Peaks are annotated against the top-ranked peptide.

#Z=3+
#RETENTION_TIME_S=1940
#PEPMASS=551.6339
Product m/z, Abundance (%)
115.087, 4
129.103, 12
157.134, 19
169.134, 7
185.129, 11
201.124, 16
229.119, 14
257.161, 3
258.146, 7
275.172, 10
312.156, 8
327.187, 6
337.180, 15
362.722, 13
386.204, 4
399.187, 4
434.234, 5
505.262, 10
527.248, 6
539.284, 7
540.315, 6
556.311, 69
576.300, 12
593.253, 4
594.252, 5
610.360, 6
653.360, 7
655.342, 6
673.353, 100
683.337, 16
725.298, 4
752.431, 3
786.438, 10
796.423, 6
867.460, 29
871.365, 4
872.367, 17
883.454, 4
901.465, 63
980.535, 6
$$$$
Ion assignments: 275.172 -> y2 | 505.262 -> y4 | 576.300 -> y5 | 673.353 -> y6 | 337.180 -> y6++ | 786.438 -> y7 | 901.465 -> y8 | 185.129 -> b2 | 556.311 -> b5 | 653.360 -> b6 | 327.187 -> b6++ | 752.431 -> b7 | 867.460 -> b8 | 434.234 -> b8++ | 980.535 -> b9 | 129.103 -> y1-H2O | 257.161 -> y2-H2O | 258.146 -> y2-NH3 | 386.204 -> y3-H2O | 655.342 -> y6-H2O | 883.454 -> y8-H2O | 539.284 -> b5-NH3 | 157.134 -> a2 | 201.124 -> internal-DL-CO | 229.119 -> internal-DL | 312.156 -> internal-PVD | 399.187 -> internal-PATE | 527.248 -> internal-PATEQ
Peptide call: ALKENPVDLPATEQK - 99%
Mods: none
Theoretical neutral mass: 1651.8781 Da
Precursor error: +1.1 ppm
Intensity explained: 84%

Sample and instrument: The biological source of the sample is Homo sapiens. Digestion protease: trypsin. Fragmentation used: HCD.